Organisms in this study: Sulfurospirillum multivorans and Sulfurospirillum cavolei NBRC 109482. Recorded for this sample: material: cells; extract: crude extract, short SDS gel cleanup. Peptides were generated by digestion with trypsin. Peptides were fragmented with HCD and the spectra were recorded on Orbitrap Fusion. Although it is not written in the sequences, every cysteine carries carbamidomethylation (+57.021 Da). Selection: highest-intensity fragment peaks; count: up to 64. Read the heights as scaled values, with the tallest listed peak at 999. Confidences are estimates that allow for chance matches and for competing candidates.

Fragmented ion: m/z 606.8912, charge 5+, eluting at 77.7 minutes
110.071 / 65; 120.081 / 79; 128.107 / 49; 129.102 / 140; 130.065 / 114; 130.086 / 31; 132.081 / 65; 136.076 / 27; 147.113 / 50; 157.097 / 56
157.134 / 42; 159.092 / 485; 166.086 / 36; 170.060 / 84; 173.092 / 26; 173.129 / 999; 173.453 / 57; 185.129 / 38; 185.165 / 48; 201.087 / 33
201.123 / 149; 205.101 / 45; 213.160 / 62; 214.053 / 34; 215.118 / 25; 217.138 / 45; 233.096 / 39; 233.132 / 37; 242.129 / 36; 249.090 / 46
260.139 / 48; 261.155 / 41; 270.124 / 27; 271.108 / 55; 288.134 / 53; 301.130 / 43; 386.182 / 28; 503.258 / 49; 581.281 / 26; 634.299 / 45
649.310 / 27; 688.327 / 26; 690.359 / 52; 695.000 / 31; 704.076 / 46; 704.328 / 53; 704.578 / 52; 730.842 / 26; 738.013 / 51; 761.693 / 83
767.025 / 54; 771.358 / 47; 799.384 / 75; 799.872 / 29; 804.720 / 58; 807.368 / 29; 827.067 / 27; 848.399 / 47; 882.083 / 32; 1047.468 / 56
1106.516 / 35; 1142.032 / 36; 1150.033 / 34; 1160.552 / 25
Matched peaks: {"Imm-H": 110.07, "Imm-F": 120.08, "y1-H2O": 129.10, "y1-NH3": 130.09, "Imm-Y": 136.08, "y1": 147.11, "LA-CO internal": 157.13, "Imm-W": 159.09, "AE-CO internal": 173.09, "a2": 173.13, "LA internal": 185.13, "AE internal": 201.09, "b2": 201.12, "TM[Oxidation] internal": 249.09, "WT-CO internal": 260.14, "y2": 261.16, "WT-H2O internal": 270.12, "WT internal": 288.13, "HY internal": 301.13, "y6^2": 386.18, "y4": 503.26, "y5": 634.30, "y10^2": 649.31, "y16^3": 695.00, "y11^2": 730.84, "y17^3": 738.01, "y18^3": 761.69, "y6": 771.36, "y20^3": 848.40, "y21^3": 882.08, "y8": 1047.47, "y17^2": 1106.52, "y18^2": 1142.03, "y9": 1160.55}
Best candidate: SIWTM[Oxidation]LAEEEVKHYHIFEHMNQNK
Estimated probability: 0.99
Also possible: nothing close
Chemical formula: C135H200N36O40S2; Explained intensity: 68%; Bonds covered: 15 of 23; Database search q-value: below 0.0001; Source protein: Ferritin-like protein (SMUL_1029, A0AA86DZ25); Stretches of unproven order: S1-I2, M5-L6, E9-H13, F17-E18, N21-Q22